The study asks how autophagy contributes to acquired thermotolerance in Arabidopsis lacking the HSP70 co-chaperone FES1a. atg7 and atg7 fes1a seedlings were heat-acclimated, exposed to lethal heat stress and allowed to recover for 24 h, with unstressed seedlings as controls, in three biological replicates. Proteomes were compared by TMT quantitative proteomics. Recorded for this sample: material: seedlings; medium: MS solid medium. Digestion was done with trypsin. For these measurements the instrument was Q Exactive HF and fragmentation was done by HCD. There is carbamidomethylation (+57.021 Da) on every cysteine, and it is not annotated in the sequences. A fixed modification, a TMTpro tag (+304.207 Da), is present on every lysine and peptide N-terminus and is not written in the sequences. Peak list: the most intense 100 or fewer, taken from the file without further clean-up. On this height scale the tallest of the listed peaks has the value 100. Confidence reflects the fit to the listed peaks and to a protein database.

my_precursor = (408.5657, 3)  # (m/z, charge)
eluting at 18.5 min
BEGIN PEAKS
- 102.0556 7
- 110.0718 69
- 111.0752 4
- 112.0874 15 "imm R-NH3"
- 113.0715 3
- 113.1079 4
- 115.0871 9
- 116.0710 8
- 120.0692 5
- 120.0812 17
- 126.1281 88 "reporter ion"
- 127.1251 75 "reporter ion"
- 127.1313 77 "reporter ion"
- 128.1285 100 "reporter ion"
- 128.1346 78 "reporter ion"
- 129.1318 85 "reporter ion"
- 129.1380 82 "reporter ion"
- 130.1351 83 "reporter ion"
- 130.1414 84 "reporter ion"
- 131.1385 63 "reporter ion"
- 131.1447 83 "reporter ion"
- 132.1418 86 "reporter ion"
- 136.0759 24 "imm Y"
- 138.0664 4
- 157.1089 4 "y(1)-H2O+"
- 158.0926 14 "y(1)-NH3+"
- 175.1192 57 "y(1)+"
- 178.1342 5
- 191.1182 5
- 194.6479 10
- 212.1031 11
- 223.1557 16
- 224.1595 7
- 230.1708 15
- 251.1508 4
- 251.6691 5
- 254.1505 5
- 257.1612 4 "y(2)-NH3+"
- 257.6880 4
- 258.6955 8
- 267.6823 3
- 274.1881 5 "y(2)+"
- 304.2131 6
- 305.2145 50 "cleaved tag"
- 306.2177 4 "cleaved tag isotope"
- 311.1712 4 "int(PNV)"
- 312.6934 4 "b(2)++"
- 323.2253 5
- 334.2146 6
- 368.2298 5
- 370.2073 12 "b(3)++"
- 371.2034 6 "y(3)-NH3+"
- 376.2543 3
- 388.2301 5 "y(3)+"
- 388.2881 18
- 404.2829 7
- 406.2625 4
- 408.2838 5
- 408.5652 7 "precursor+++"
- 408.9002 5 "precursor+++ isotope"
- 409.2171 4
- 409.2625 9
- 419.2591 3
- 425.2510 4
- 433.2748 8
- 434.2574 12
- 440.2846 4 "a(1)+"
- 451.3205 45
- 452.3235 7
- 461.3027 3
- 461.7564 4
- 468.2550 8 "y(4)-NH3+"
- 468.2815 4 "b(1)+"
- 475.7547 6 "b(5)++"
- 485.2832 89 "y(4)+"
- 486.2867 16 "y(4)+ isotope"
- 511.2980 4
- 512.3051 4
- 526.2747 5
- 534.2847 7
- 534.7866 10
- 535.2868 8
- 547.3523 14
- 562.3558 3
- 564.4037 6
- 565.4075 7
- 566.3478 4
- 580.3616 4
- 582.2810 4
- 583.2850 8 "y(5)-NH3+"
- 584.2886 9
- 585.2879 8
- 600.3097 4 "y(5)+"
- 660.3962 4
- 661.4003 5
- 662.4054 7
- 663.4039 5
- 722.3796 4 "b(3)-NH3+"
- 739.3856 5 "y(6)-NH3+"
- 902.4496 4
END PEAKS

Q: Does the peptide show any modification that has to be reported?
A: No reportable modification.

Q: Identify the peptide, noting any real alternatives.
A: YRDPNVR (0.99)

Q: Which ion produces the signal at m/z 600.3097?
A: It is y(5)+ at m/z 600.3097: the last 5 residues (DPNVR), charge 1+.

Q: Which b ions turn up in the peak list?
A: b1, b2, b3 and b5.

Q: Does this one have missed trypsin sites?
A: The sequence shows 1: after R2.